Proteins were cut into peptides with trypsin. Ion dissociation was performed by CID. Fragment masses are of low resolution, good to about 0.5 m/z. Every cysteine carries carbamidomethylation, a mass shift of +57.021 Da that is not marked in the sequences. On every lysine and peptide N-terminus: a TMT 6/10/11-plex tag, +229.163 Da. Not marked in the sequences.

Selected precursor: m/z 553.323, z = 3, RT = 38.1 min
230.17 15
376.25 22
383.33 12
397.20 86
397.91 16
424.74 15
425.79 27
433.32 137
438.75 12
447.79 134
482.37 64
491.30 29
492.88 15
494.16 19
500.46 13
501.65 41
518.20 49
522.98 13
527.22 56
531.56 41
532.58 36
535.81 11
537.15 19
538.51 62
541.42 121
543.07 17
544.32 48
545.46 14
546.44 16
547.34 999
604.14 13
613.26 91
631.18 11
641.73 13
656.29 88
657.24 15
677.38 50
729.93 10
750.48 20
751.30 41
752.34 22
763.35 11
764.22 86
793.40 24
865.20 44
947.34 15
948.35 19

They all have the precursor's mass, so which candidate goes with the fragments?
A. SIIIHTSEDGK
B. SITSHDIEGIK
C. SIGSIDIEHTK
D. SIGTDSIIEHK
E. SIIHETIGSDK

SIIIHTSEDGK, listed as A. Matched b and y fragment ions: 14 for A, 4 for B, 3 for C, 3 for D and 4 for E.

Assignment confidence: very high
Peak labels: 376.25: y(1); 397.20: b(5)^2; 433.32: y(2) or y(6)^2; 447.79: b(6)^2; 482.37: b(7)-18^2; 491.30: b(7)^2; 501.65: y(7)^2; 547.34: precursor-18^3; 613.26: b(9)^2; 656.29: b(4); 657.24: b(4)+i; 677.38: y(4); 764.22: y(5); 793.40: b(5); 865.20: y(6)